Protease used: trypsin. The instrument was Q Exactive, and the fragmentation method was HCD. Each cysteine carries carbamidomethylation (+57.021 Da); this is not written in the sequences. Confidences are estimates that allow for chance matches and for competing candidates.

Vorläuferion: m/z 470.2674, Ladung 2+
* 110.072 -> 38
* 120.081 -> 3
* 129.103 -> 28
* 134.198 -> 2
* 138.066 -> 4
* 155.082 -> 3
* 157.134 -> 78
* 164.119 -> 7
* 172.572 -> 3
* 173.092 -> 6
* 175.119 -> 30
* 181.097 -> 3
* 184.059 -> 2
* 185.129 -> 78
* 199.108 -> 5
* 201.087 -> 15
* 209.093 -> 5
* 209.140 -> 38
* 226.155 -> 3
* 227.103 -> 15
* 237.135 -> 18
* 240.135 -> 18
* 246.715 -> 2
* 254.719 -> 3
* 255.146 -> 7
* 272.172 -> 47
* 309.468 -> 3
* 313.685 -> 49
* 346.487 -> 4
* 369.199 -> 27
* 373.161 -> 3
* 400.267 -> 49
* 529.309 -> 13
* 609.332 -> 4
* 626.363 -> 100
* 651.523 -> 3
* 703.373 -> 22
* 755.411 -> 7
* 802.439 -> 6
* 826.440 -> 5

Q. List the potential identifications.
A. {"LAEPEKPR": "firm"}

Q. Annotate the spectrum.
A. 157.134 = a2, 173.092 = internal AE-CO, 175.119 = y1, 185.129 = b2, 199.108 = internal EP-CO, 201.087 = internal AE, 209.093 = internal EP-H2O, 226.155 = internal KP, 227.103 = internal EP, 255.146 = y2-NH3, 272.172 = y2, 313.685 = y5^2, 369.199 = y6-H2O^2, 400.267 = y3, 529.309 = y4, 609.332 = y5-NH3, 626.363 = y5, 755.411 = y6, 826.440 = y7

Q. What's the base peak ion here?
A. Ion: y5. m/z: 626.363. Corresponds to the last 5 residues (PEKPR), charge 1+.

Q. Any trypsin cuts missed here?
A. Missed sites: 0.